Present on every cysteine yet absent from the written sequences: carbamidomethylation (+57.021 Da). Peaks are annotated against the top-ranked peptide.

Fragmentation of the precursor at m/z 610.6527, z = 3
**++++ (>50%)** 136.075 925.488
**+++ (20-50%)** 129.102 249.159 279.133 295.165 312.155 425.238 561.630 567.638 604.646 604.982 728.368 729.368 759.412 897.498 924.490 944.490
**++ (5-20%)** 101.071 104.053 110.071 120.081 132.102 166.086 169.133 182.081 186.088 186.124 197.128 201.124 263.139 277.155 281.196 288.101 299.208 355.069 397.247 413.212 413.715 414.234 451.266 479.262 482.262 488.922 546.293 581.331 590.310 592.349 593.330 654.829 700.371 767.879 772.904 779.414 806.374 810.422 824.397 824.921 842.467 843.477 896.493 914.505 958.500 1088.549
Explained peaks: y1 166.086, y6 779.414, y14 2+ 772.904, y15 3+ 567.638, b11 2+ 590.310, b12 2+ 654.829, b8-NH3 824.397, b14-NH3 2+ 767.879, prec-H2O 3+ 604.646, prec-NH3 3+ 604.982, immonium Q 101.071, immonium M 104.053, immonium F 120.081
Possible sequences:
  ERMGRGPGPLQERSLF, 90%
Elemental formula: C78H128N26O23S; Error: -0.2 ppm; Explained intensity: 19%; Backbone bonds with an ion: 6 of 15; Taxon: Homo sapiens; Measured neutral mass: 1828.936 Da; Residues whose order the peaks leave open: M3-L10, R13-L15

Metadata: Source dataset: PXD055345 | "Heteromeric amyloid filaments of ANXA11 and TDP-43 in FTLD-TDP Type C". Species sampled: Homo sapiens. Experimental condition: material: prefrontal cortex, sarkosyl-insoluble filament extract; clinical group: FTLD-TDP type C; extract: sarkosyl-insoluble, chymotrypsin digest; fraction: 2. Protein cleavage by chymotrypsin. Tandem mass spectra were obtained on Q Exactive Plus by means of HCD fragmentation.